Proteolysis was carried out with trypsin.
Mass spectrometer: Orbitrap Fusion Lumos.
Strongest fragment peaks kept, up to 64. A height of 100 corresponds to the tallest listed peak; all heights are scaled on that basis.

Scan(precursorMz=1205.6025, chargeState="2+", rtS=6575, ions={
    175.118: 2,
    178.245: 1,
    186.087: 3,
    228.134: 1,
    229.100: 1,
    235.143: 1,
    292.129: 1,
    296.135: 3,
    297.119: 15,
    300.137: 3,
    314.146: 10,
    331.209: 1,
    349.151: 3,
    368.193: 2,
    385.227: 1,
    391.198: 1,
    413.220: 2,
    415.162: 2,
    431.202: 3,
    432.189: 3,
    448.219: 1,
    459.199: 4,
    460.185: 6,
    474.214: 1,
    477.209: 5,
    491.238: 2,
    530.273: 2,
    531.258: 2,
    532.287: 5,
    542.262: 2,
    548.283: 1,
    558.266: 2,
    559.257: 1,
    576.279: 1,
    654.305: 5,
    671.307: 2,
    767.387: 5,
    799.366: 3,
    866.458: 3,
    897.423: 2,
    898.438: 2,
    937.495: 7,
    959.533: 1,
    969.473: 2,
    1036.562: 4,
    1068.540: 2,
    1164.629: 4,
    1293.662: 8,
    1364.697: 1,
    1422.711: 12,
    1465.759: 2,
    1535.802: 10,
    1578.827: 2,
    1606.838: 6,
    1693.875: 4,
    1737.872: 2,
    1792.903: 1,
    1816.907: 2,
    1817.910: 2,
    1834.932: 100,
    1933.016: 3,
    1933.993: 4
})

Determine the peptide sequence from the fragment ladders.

The 2+ precursor ion, m/z 1205.6025, has neutral mass 2409.190 Da.

The y ions, taken from the C-terminus, build up from water plus a proton (19.018):
y1 175.118: +156.100 = R
y? 331.209: +156.091 = a mass that would fit R, or G + V
y? 491.238: +160.029 = C(+57.02)
y? 654.305: +163.067 = Y
y? 767.387: +113.082 = L/I
y? 866.458: +99.071 = V
y? 937.495: +71.037 = A
y? 1036.562: +99.067 = V
y? 1164.629: +128.067 = Q
y? 1293.662: +129.033 = E
y? 1422.711: +129.049 = E
y? 1535.802: +113.091 = L/I
y? 1606.838: +71.036 = A
y? 1737.872: +131.034 = M
y? 1834.932: +97.060 = P
y? 1933.993: +99.061 = V
Mass difference, last y ion to MH+: 476.20 = a stretch of undetermined residues

b fragments, read from the N-terminus, starting with one proton (1.007):
b2 186.087: +185.080 = a mass that would fit A + N, or G + Q
b3 314.146: +128.059 = Q
b4 477.209: +163.063 = Y
b5 576.279: +99.070 = V

These steps get as far as [185.080 Da]QYVPMALEEQVAVLYC[Carbamidomethyl][156.091 Da]R, leaving the gaps open. Read L as L or I.

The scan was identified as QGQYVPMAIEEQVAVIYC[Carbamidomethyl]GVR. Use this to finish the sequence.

185.080: QG, 185.080 by calculation
156.091: GV, 156.090 by calculation
Whole peptide: calculated 2409.182 Da, measured 2409.190.

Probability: 0.99
Assigned peaks: 175.12 y(1) | 186.09 b(2) | 228.13 int QV | 229.10 int PM | 292.13 int QY | 296.14 b(3)-18 | 297.12 b(3)-17 | 300.14 int PMA | 314.15 b(3) | 331.21 y(3) | 349.15 int GQY | 391.20 int QYV | 413.22 int PMAI | 448.22 int GQYV | 459.20 b(4)-18 | 460.19 b(4)-17 | 474.21 y(4)-17 | 477.21 b(4) | 491.24 y(4) | 542.26 int PMAIE | 548.28 a(5) | 558.27 b(5)-18 | 559.26 b(5)-17 | 576.28 b(5) | 654.31 y(5) | 671.31 int PMAIEE | 767.39 y(6) | 866.46 y(7) | 937.50 y(8) | 1036.56 y(9) | 1164.63 y(10) | 1293.66 y(11) | 1422.71 y(12) | 1535.80 y(13) | 1606.84 y(14) | 1737.87 y(15) | 1816.91 y(16)-18 | 1817.91 y(16)-17 | 1834.93 y(16) | 1933.99 y(17)